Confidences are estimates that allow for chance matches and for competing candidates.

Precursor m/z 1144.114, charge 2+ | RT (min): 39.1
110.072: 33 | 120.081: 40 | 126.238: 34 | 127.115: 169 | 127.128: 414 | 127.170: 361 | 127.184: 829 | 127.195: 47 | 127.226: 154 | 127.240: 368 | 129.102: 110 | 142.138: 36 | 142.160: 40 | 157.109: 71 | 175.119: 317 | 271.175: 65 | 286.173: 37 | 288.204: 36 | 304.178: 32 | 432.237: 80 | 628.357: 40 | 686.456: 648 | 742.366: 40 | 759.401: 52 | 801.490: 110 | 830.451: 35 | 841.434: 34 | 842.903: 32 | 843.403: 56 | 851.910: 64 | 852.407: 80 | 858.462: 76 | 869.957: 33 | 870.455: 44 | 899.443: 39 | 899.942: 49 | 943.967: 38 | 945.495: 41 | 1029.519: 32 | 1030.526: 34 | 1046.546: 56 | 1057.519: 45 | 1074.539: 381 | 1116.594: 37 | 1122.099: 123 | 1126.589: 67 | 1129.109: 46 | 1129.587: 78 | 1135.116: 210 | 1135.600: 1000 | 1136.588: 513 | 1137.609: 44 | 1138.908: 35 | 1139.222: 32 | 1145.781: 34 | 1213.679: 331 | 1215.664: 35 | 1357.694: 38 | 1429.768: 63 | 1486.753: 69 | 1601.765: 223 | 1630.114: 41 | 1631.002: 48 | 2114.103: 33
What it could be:
  RFQPVMVSEPSVEDTIAILR	firm
PTMs: none; Elemental formula: C101H167N27O31S; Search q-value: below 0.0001; Organism: Akkermansia muciniphila
Fragment annotation: {"175.119": "y1+", "288.204": "y2+", "686.456": "y6+", "801.490": "y7+", "1213.679": "y11+", "1429.768": "y13+", "830.451": "y15++", "304.178": "b2+", "432.237": "b3+", "628.357": "b5+", "759.401": "b6+", "858.462": "b7+", "945.495": "b8+", "1074.539": "b9+", "1357.694": "b12+", "1486.753": "b13+", "1601.765": "b14+", "851.910": "b15++", "943.967": "b17++", "157.109": "y1-H2O+", "271.175": "y2-NH3+", "2114.103": "y19-NH3+", "742.366": "b6-NH3+", "841.434": "b7-NH3+", "1057.519": "b9-NH3+", "842.903": "b15-H2O++", "843.403": "b15-NH3++", "899.443": "b16-H2O++", "899.942": "b16-NH3++", "1046.546": "a9+", "1135.116": "precursor-H2O++", "1135.600": "precursor-NH3++", "120.081": "immonium F", "852.407": "b15++ 13C"}

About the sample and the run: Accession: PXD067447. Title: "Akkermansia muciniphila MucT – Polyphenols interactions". The analysed material came from Akkermansia muciniphila ATCC BAA-835. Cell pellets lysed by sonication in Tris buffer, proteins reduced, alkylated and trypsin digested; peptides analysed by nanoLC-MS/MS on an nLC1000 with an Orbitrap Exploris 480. Recorded for this sample: strain: MucT (ATCC BAA-835); material: cells; medium: basal medium; treatment: vehicle control; time: 21 h. Digestion: trypsin. MS instrument: Orbitrap Exploris 480 | fragmentation: HCD.